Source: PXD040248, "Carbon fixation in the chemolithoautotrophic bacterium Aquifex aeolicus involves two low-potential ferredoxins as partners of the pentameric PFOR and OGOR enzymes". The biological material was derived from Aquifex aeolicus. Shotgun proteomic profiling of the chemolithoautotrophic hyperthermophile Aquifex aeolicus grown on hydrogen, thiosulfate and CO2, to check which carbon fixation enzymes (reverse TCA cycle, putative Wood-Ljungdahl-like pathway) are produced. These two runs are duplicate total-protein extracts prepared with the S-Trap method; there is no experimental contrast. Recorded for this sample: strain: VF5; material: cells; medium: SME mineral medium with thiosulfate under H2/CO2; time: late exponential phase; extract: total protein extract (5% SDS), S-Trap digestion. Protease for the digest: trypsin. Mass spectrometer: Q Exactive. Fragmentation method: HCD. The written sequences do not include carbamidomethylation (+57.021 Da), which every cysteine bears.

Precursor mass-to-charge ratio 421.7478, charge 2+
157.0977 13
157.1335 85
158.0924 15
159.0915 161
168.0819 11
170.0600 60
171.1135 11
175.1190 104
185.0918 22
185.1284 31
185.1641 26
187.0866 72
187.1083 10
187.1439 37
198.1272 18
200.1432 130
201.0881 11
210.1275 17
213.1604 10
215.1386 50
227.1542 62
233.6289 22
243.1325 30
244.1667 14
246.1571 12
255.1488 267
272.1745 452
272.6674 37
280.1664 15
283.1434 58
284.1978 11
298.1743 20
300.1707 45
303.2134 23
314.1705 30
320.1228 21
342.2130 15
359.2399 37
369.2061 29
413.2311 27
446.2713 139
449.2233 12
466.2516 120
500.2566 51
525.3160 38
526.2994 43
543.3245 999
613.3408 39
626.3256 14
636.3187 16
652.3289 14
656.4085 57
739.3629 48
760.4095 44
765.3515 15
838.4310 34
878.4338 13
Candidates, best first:
* WLPSLAR	99%
Precursor error: +0.0 ppm | Bond coverage: 6 of 6 | Protein: Bacterio-opsin activator (aq_2056, O67839) | Location: 41-47 | Observed mass: 841.481 Da
Interpreted peaks:
157.10	internal-PS-CO
157.13	internal-LA-CO
158.09	y1-NH3
159.09	immonium W
175.12	y1
185.09	internal-PS
185.13	internal-LA
246.16	y2
272.17	a2
280.17	internal-LPS-H2O
298.17	internal-LPS
300.17	b2
342.21	y3-NH3
359.24	y3
413.23	precursor-NH3^2
446.27	y4
525.32	y5-H2O
526.30	y5-NH3
543.32	y5
656.41	y6